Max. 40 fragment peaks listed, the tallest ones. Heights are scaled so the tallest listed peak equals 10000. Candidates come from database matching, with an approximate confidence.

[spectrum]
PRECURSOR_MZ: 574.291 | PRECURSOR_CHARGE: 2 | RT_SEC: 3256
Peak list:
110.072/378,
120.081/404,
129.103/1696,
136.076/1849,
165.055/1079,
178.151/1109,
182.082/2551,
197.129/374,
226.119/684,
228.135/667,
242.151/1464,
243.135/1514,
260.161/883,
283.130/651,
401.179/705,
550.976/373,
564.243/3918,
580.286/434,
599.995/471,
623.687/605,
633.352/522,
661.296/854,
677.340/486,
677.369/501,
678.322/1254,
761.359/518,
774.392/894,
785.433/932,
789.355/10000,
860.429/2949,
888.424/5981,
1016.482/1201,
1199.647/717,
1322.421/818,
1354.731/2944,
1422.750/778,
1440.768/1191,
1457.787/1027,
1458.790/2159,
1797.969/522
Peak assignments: 136.076: immonium Y, 226.119: internal PQ, 228.135: internal QV, 242.151: y2-H2O+, 243.135: y2-NH3+, 260.161: y2+, 401.179: b3+, 564.243: b4+, 661.296: b5+, 761.359: a6+, 789.355: b6+, 860.429: a7+, 888.424: b7+, 1016.482: b8+
Peptide: REDYPQVQI (very strong, 99%)
Modified residues: none
Molecular formula: C50H78N14O17
Bond coverage: 6 of 8
Organism: Homo sapiens
Measured neutral mass: 1146.567 Da
Order not fixed by the main ion series: R1-D3

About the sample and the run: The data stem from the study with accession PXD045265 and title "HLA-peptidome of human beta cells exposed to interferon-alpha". The sample analysed here came from Homo sapiens. Experimental condition: strain: ECN90 beta-cell line; material: pancreatic beta cells; treatment: interferon-alpha; fraction: even HPLC fractions pool. No enzymatic digestion preceded the measurement of these peptides. Measured on Q Exactive HF.